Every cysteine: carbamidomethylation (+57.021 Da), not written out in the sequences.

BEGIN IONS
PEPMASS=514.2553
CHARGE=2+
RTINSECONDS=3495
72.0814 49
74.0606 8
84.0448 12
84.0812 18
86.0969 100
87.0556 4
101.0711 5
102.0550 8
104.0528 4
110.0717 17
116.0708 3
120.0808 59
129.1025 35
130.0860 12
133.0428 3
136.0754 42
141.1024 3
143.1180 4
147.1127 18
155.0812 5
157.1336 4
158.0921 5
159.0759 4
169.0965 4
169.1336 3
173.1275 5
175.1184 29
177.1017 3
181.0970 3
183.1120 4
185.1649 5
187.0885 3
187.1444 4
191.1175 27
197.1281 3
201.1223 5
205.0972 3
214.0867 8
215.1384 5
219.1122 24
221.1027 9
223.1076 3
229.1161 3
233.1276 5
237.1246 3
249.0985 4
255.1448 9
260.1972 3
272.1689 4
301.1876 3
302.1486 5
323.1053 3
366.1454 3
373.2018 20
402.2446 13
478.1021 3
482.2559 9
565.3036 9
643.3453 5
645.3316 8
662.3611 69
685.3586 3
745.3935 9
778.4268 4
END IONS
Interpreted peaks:
imm(L/I): 86.0969
imm(M): 104.0528
imm(F): 120.0808
imm(Y): 136.0754
y1-NH3: 158.0921
y1: 175.1184
a2: 191.1175
b2: 219.1122
b3-CH4SO: 302.1486
b3: 366.1454
y4: 402.2446
parent-CH4SO++: 482.2559
y5: 565.3036
y6-NH3: 645.3316
y6: 662.3611
y7-CH4SO: 745.3935
Peptide: AFM[Oxidation]PYGGIR, almost certain
Modifications: oxidation on M3
Elemental formula: C47H70N12O12S
Calculated monoisotopic mass: 1026.4957 Da
Precursor error: +0.3 ppm
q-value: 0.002

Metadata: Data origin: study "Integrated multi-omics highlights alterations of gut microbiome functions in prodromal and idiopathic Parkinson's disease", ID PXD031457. Conditions of this sample: organism: human gut metagenome; material: feces. The peptides come from proteins digested with trypsin. Spectra from Q Exactive HF.